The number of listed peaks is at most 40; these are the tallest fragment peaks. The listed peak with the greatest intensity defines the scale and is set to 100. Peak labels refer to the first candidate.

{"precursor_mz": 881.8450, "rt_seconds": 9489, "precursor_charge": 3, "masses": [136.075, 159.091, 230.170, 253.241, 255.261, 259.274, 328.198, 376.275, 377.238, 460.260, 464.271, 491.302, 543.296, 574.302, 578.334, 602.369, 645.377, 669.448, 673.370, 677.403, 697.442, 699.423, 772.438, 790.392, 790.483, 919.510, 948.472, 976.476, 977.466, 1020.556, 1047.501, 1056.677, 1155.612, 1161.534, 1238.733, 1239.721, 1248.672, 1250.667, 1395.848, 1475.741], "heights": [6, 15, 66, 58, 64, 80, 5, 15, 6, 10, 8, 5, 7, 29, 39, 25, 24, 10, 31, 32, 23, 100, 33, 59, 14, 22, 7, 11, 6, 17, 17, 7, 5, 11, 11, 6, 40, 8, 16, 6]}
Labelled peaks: y3 +PK(+229.16)E (602.37); y4 +P (699.42); y5 +K(+229.16) (1056.68); y8 +PEL (1395.85); b2 +(+229.16)-TE (460.26); b3 +N (574.30); b4 +V (673.37); b5 +V (772.44); b6 +F (919.51); b7 +T (1020.56); b9 +LD (1248.67); b16-H2O 2+ (1239.72); a4 (645.38); PELK(+229.16) internal (697.44); cleaved tag (230.17)
Ranked matches:
1) (+229.16)-TENVVFTLDPELK(+229.16)PPK(+229.16)E: very high
Modified residues: a TMT 6/10/11-plex tag on the N-terminus, a TMT 6/10/11-plex tag on K13 and a TMT 6/10/11-plex tag on K16
Formula: C113[13C]12H202N23[15N]3O35
Theoretical neutral mass: 2642.5140 Da
Precursor mass error: -0.3 ppm
Explained intensity: 47%
Bond coverage: 10 of 16
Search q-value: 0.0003
Source protein: DUF1330 domain-containing protein (MGAL_10B028716, A0A8B6EC95)
Location: 235-251
Taxon: Mytilus galloprovincialis
Neutral mass: 2642.513 Da
Residues the ladder does not order: T1-E2, L8-D9, P10-L12, P15-E17

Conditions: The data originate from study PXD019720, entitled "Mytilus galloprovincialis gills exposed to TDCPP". This sample is of Mytilus galloprovincialis origin. Protease: trypsin. For these measurements the instrument was LTQ Orbitrap Elite.